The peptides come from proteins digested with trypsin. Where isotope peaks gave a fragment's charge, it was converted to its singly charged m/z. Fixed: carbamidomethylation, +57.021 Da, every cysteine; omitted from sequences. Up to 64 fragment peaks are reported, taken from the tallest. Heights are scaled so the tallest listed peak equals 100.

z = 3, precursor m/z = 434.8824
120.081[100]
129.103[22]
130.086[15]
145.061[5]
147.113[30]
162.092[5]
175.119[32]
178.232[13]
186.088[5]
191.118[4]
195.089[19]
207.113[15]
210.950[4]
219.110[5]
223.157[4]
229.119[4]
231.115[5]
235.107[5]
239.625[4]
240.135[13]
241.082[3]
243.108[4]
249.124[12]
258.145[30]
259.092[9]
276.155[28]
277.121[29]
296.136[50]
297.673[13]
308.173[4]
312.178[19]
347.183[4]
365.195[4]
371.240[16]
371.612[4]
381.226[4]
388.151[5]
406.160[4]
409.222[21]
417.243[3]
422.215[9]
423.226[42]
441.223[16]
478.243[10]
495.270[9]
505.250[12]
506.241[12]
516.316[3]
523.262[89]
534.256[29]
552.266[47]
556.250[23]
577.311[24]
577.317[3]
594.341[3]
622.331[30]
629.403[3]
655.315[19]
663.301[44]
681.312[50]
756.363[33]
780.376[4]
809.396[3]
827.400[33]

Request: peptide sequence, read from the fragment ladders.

Neutral mass 1301.625 Da (precursor m/z 434.8824, 3+).

y series, C-terminal residue first, counted from water plus a proton (19.018):
y1 147.113: +128.095 = K
y2 276.155: +129.042 = E
y3 423.226: +147.071 = F
y4 552.266: +129.040 = E
y5 681.312: +129.046 = E
y6 780.376: +99.064 = V
Remainder from the last y ion to MH+: 522.26 = an open gap

With a proton (1.007) as the starting point, the b ladder from the N-terminus reads:
b? 296.136: +295.129 = an open gap
b? 409.222: +113.086 = L/I
b? 523.262: +114.040 = N
b? 622.331: +99.069 = V

Result: <gap 295.129>LNVEEFEK, incomplete where a mass is shown. Any L could be I.

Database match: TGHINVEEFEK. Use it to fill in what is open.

TGH weighs 295.128, for the gap of 295.129.
Its calculated mass is 1301.625 Da, and the precursor gives 1301.625.

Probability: 0.99
Interpreted peaks: 120.081 -> imm F, 523.262 -> b5+, 296.136 -> b3+, 681.312 -> y5+, 552.266 -> y4+, 663.301 -> y5-H2O+, 423.226 -> y3+, 622.331 -> b6+, 258.145 -> y2-H2O+, 147.113 -> y1+, 277.121 -> int. EF, 534.256 -> y4-H2O+, 276.155 -> y2+, 129.103 -> y1-H2O+, 409.222 -> b4+, 195.089 -> int. GH, 130.086 -> y1-NH3+, 506.241 -> b5-NH3+, 249.124 -> int. EF-CO, 505.250 -> b5-H2O+, 495.270 -> a5+, 422.215 -> int. GHIN, 259.092 -> int. EE, 388.151 -> int. EEF-H2O, 308.173 -> int. GHI, 381.226 -> a4+, 406.160 -> int. EEF, 365.195 -> int. HIN, 780.376 -> y6+, 229.119 -> int. VE, 241.082 -> int. EE-H2O